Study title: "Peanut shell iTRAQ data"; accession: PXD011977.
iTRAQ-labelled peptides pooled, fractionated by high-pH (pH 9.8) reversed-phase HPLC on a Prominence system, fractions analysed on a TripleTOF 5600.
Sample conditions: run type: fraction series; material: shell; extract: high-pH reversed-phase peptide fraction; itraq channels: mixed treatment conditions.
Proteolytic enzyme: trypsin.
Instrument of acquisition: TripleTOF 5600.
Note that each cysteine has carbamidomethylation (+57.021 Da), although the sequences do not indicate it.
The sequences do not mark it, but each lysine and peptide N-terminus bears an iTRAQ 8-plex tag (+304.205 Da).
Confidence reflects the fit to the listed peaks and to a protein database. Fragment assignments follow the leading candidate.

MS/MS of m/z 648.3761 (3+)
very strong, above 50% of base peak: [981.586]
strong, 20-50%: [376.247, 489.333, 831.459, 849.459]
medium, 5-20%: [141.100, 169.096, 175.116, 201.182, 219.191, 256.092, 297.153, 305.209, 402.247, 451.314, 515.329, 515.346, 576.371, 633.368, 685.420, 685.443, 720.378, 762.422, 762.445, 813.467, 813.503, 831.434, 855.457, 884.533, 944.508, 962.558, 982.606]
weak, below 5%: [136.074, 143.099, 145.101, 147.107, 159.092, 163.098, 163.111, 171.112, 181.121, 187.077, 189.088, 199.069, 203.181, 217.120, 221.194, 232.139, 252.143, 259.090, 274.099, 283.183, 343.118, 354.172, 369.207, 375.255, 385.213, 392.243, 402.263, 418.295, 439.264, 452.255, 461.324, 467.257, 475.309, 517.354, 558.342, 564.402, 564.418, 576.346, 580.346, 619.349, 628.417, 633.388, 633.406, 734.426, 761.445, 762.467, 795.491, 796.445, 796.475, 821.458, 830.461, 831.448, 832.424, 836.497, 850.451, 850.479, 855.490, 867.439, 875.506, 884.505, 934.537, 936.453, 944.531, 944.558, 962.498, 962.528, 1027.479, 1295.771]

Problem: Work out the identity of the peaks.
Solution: 175.116 is y1; 232.139 is y2; 402.247 is y4; 515.329 is y5; 628.417 is y6; 685.443 is y7; 813.503 is y8; 884.533 is y9; 981.586 is y10; 376.247 is b1; 489.333 is b2; 576.371 is b3; 633.388 is b4; 762.422 is b5; 849.459 is b6; 962.558 is b7; 385.213 is y4-NH3; 796.475 is y8-NH3; 831.448 is b6-H2O; 944.531 is b7-H2O; 169.096 is internal PA; 171.112 is internal GL; 297.153 is internal PAQ; 580.346 is internal PAQGLL

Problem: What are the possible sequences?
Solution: AISGESIPAQGLLGLGR
Confidence: confident, 99%
Next best: none

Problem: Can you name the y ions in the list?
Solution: y1, y2, y4, y5, y6, y7, y8, y9 and y10.